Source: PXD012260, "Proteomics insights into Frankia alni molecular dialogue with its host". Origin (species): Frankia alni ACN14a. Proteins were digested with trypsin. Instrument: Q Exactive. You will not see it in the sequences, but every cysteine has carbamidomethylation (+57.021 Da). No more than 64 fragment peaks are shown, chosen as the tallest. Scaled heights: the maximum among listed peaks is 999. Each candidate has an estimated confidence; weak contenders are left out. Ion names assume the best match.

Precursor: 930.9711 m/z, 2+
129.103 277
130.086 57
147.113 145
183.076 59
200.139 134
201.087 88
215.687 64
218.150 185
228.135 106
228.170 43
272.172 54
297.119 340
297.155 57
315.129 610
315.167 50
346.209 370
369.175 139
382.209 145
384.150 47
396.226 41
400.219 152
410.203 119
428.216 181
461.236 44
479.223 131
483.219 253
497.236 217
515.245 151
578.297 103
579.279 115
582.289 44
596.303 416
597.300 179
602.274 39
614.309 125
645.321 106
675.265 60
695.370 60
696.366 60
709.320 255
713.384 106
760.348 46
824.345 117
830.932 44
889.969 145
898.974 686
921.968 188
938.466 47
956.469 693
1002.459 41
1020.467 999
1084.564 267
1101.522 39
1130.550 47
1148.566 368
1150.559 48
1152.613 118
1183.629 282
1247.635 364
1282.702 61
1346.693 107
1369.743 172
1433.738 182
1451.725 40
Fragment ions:
y1-H2O: 129.103
y1-NH3: 130.086
y1: 147.113
b2-H2O: 183.076
y2-H2O: 200.139
b2: 201.087
y2: 218.150
internal NL: 228.135
internal VK: 228.170
b3-H2O: 297.119
internal NLS-H2O: 297.155
b3: 315.129
internal NLS: 315.167
y4: 346.209
a4: 400.219
b4-H2O: 410.203
b4: 428.216
y5: 461.236
b5-H2O: 497.236
b5: 515.245
b6-H2O: 596.303
b6: 614.309
y7-CH4SO: 645.321
internal PVDTM[Oxidation]D: 675.265
b7-H2O: 695.370
b7-NH3: 696.366
y7: 709.320
b7: 713.384
y8-CH4SO: 760.348
y8: 824.345
y16^2: 830.932
precursor-CH4SO^2: 898.974
precursor-H2O^2: 921.968
y10-CH4SO: 956.469
y10-H2O: 1002.459
y10: 1020.467
y11-CH4SO: 1084.564
y11-H2O: 1130.550
y11: 1148.566
b11: 1152.613
y12-CH4SO: 1183.629
y12: 1247.635
y13-CH4SO: 1282.702
y13: 1346.693
y14: 1433.738
Call: EANLSVVKPVDTM[Oxidation]DGAAK (confidence 0.99)
Chemical formula: C78H133N21O29S
Calculated monoisotopic mass: 1859.9299 Da
Bond coverage: 13 of 17
Species: Frankia alni
Measured neutral mass: 1859.928 Da